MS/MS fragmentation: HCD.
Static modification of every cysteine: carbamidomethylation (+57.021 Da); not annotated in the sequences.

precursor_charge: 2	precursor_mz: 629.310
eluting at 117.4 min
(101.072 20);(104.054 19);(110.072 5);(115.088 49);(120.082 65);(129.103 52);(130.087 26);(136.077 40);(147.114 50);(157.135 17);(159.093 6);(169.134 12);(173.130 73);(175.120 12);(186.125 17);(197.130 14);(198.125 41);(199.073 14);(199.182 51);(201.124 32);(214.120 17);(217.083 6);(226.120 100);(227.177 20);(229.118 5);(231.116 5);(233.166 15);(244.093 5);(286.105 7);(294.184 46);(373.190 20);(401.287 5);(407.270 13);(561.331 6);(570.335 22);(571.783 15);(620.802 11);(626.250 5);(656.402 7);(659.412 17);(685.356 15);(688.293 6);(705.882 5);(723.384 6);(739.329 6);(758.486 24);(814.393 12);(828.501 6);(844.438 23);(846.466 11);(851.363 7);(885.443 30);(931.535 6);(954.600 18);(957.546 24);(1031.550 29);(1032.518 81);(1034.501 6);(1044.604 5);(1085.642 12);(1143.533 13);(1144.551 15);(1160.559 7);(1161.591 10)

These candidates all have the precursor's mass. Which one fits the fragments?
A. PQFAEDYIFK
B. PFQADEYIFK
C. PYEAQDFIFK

(A)

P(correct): 90%
Fragment annotation:
y1 147.114
y2 294.184
y3 407.270
y4 570.335
y5 685.356
y6 814.393
y7 885.443
y8 1032.518
y9 1160.559
b2 226.120
b3 373.190
b6 688.293
b7 851.363
y1-H2O 129.103
y1-NH3 130.087
y9-NH3 1143.533
y9-H2O++ 571.783
a2 198.125
p-NH3++ 620.802
imm(Q) 101.072
imm(F) 120.082
imm(Y) 136.077